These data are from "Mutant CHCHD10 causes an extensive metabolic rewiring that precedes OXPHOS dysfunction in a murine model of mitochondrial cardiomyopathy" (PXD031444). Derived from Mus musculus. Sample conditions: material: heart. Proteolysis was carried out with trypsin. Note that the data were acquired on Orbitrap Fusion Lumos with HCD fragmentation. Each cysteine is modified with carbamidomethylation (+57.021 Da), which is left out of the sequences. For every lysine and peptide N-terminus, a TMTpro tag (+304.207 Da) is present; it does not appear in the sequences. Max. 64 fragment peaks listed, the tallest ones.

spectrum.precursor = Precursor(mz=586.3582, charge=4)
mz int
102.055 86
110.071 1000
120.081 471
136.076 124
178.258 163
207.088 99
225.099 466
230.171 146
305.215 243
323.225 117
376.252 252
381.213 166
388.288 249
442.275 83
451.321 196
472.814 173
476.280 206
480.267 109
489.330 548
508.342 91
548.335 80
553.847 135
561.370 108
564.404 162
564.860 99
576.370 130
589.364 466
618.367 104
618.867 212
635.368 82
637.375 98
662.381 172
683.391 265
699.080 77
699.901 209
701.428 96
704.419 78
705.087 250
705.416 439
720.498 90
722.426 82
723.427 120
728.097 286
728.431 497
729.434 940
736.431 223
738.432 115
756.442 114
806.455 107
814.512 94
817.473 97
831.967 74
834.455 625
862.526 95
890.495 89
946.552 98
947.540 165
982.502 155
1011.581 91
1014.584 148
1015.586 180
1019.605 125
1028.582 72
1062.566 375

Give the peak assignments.
y1	451.321
y2	564.404
y4	720.498
y6 2+	489.330
y7 2+	553.847
y8 2+	618.367
y9 2+	699.901
y10 2+	756.442
b6 2+	472.814
b8 2+	618.867
b9 2+	683.391
b14 2+	946.552
b4-NH3	701.428
b5-NH3	814.512
b12-NH3 2+	831.967
immonium E	102.055
immonium Y	136.076
tag ion	305.215

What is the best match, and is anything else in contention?
RISGLIYEETRGVLK (0.99)